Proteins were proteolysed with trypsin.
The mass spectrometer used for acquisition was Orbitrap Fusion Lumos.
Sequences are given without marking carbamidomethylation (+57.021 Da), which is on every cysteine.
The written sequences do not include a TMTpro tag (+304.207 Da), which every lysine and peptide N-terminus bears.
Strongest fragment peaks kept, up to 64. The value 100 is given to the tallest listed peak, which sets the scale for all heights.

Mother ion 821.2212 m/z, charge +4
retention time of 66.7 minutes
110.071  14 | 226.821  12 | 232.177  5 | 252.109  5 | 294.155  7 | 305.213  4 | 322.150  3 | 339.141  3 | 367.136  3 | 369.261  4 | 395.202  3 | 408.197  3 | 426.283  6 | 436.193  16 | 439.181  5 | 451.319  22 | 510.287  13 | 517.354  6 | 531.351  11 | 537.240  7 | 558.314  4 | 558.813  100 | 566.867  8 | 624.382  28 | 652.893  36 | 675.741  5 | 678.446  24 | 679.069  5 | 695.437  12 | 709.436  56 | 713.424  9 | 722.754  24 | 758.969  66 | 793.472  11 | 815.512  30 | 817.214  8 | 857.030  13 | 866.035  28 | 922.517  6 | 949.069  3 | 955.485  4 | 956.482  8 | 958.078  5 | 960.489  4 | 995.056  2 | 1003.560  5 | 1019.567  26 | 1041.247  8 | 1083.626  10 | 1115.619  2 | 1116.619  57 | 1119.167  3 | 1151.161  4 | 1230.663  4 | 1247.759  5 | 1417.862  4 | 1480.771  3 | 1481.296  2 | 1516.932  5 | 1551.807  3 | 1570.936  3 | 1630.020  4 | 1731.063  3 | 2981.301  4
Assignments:
m/z 110.071: imm(H)
m/z 252.109: internal HN
m/z 305.213: cleaved tag
m/z 322.150: internal PSH
m/z 339.141: internal SHN
m/z 369.261: b1^2
m/z 426.283: b3^2
m/z 436.193: internal PSHN
m/z 439.181: internal PPED
m/z 451.319: y1
m/z 510.287: y7^2
m/z 531.351: b5^2
m/z 558.813: y8^2
m/z 566.867: b6^2
m/z 624.382: b7^2
m/z 652.893: b8^2
m/z 678.446: y4
m/z 709.436: b9^2
m/z 722.754: b16^3
m/z 758.969: b10^2
m/z 793.472: y5
m/z 815.512: b11^2
m/z 857.030: b12-H2O^2
m/z 866.035: b12^2
m/z 922.517: y6
m/z 949.069: b14-H2O^2
m/z 958.078: b14^2
m/z 1019.567: y7
m/z 1083.626: b16^2
m/z 1116.619: y8
m/z 1230.663: y9
m/z 1247.759: b7
m/z 1417.862: b9
m/z 1516.932: b10
m/z 1551.807: y12
m/z 1630.020: b11
m/z 1731.063: b12
Sequences that fit:
1. KGGPLADGIVITPSHNPPEDGGIK: 0.99
Mods: only the fixed ones
Calculated monoisotopic mass: 3280.8601 Da
Error: -1.3 ppm
Matched intensity: 82%
Order not fixed by the main ion series: P4-L5, P13-S14, G21-I23